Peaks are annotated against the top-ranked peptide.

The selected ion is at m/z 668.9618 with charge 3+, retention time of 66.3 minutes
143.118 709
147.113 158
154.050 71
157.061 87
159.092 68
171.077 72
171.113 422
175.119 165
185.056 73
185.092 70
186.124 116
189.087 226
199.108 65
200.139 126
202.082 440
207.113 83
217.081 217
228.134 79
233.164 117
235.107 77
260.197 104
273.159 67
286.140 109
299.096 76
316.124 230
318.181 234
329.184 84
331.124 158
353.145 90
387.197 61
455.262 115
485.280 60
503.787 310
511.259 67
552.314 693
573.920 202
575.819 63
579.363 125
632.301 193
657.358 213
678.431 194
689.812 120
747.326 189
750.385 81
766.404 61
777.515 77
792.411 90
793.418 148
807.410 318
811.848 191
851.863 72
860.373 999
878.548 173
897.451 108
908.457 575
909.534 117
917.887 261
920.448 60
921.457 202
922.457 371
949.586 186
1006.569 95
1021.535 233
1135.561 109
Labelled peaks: [(143.12, "a2+"), (171.11, "b2+"), (175.12, "y1+"), (286.14, "b3+"), (573.92, "y13+++"), (632.30, "y9++"), (689.81, "y10++"), (747.33, "y11++"), (811.85, "y12++"), (851.86, "y13-NH3++"), (860.37, "y13++"), (917.89, "y14++")]
Matches: {"AVDPEDDFQREMSFYR": "probable"}
Modified residues: none
Chemical formula: C87H125N23O30S
Matched intensity: 31%
Species: Homo sapiens
Residues the ladder does not order: A1-V2, F8-Y15
Probably co-isolated: SENLGQGDKPDYFSSVATVVYLRK [z=4] - y1+ 147.11, b2+ 217.08, b3+ 331.12, y4+ 579.36, y5+ 678.43, y7+ 878.55, y8+ 949.59

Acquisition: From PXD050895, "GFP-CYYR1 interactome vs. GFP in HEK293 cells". The biological material was derived from Homo sapiens. The sample: strain: HEK293; material: cell lysate; extract: GFP-Trap affinity pull-down. Protease: trypsin. How were the spectra acquired? On Q Exactive HF-X, using HCD.